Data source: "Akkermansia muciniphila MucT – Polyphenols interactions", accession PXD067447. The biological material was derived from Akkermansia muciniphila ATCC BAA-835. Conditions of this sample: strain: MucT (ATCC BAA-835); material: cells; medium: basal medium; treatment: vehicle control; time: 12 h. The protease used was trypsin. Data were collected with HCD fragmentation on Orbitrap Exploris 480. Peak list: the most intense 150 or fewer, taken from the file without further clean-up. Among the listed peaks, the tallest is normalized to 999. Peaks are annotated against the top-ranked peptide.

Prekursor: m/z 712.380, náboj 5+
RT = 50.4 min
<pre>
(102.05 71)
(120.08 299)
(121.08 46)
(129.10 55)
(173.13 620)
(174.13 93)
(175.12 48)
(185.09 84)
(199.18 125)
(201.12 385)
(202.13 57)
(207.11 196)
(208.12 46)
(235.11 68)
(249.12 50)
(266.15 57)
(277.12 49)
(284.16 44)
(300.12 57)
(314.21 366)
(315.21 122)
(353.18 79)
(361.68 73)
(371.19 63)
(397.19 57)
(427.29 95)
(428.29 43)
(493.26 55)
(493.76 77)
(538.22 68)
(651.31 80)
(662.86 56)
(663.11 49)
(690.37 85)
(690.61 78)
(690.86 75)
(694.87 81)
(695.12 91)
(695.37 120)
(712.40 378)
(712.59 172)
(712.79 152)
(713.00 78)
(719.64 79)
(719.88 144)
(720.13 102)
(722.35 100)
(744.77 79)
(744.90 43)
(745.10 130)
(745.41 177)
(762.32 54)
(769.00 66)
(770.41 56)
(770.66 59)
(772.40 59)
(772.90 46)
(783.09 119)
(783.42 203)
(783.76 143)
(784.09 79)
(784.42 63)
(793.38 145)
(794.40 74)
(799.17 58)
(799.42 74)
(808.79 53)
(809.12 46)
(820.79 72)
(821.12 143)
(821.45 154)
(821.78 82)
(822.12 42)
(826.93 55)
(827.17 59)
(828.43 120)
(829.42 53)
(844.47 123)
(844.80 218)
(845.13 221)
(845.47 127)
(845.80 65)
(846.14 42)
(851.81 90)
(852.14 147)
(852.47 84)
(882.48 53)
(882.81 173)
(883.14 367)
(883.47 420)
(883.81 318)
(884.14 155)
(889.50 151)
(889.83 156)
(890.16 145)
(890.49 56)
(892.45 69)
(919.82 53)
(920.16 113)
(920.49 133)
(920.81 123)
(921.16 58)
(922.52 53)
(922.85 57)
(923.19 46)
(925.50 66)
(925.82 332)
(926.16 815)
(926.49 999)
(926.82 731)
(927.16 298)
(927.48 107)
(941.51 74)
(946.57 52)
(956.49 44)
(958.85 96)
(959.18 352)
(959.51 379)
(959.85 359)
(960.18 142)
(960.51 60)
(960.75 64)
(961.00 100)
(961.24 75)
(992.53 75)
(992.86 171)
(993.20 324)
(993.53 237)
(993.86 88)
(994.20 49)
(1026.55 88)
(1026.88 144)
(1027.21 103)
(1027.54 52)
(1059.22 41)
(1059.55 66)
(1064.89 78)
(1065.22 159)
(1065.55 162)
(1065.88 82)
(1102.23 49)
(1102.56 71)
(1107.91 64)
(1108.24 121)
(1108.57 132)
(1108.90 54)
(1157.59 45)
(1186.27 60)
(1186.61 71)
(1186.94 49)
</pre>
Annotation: y5^2 (284.16) | y8 (828.43) | y9 (941.51) | y23^3 (808.79) | y25^3 (889.50) | y26^3 (922.52) | b5 (538.22) | b6 (651.31) | b7 (722.35) | b7^2 (361.68) | b8 (793.38) | b8^2 (397.19) | b9 (892.45) | y1-18 (129.10) | immonium E (102.05) | immonium F (120.08) | immonium F iso1 (121.08) | b8 iso1 (794.40) | y25^3 iso1 (889.83) | y25^3 iso2 (890.16) | y26^3 iso1 (922.85) | y26^3 iso2 (923.19)
Ranking:
- HAEEALAAVLESIKEGVQESGKVQIIGFGTFATK, probability 90%
Modified residues: none
Chemical formula: C159H257N41O51
Calculated mass: 3556.8777 Da
Intensity explained: 10%
Bonds covered: 9 of 33
Protein match: HU family DNA-binding protein (CXU22_00845, A0A2N8HH14)
Position in protein: 22-55
Organism: Akkermansia muciniphila
Measured neutral mass: 3556.864 Da
Order not shown by the fragments: H1-A5, L10-E11, S12-I25, G27-G29, T30-K34